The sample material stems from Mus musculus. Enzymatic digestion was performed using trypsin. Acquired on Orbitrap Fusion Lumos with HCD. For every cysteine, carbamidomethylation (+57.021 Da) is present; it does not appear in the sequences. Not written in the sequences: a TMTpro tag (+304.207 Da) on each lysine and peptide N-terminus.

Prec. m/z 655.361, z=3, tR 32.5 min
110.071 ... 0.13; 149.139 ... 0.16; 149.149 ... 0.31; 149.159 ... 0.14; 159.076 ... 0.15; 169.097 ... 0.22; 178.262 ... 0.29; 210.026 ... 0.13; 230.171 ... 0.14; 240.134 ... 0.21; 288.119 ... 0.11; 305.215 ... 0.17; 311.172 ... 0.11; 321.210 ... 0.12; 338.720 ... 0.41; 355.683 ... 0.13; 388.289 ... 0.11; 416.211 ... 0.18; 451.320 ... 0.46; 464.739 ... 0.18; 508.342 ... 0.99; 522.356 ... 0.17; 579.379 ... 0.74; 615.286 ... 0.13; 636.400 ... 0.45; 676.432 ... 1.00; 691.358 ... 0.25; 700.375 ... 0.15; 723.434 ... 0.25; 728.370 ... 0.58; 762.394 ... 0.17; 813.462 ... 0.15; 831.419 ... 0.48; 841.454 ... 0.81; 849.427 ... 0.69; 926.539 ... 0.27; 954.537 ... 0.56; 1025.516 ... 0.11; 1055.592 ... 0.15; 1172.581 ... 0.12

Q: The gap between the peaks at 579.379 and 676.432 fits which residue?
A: The distance between the peaks is 97.053, which fits the residue mass of proline (P), 97.053.

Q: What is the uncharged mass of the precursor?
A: 1963.061 Da [(m/z − 1.00728) × 3].

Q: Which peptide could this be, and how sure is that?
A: VN(deam)GDASPAAAEPGAK
ID confidence: 95%
Not ruled out: none close

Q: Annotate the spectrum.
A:
internal-PAA 240.134
intact tag 305.215
internal-PAAA 311.172
y4++ 338.720
y1+ 451.320
y2+ 522.356
y3+ 579.379
y4+ 676.432
b4+ 691.358
b5+ 762.394
b6-H2O+ 831.419
b6+ 849.427

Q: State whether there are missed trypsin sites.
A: Missed cleavages: none.

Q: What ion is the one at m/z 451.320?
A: That peak, m/z 451.320, is y1+: the last residue (K), charge 1+.